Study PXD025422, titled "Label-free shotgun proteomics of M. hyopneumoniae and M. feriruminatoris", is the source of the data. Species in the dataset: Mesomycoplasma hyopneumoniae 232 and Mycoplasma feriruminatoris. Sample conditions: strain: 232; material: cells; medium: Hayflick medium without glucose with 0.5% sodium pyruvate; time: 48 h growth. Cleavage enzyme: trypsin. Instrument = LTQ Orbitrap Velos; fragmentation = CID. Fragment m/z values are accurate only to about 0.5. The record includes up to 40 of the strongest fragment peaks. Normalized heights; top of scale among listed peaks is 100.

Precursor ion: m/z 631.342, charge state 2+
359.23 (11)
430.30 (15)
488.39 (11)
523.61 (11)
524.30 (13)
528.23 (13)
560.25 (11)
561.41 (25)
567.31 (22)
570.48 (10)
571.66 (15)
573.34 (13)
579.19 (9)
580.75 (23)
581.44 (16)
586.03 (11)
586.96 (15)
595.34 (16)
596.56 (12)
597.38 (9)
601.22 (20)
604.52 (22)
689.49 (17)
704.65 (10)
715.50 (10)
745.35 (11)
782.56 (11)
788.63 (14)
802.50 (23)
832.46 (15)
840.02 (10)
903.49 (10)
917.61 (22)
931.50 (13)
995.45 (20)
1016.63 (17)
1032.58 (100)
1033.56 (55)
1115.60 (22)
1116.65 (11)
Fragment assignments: 359.23: y3 +LVK, 430.30: y4 +A, 561.41: y5 +M, 689.49: y6 +Q, 802.50: y7 +L, 917.61: y8 +D, 1032.58: y9 +D, 573.34: b5, 832.46: b7 +QM, 903.49: b8 +A, 1016.63: b9 +L, 1115.60: b10 +V, 1033.56: y9 isotope, 1116.65: b10 isotope
Candidate sequences:
  TKDDLQMALVK: 0.99
Mods: none
Molecular formula: C54H96N14O18S
Intensity explained: 50%
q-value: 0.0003
Order taken from the database: T1-K2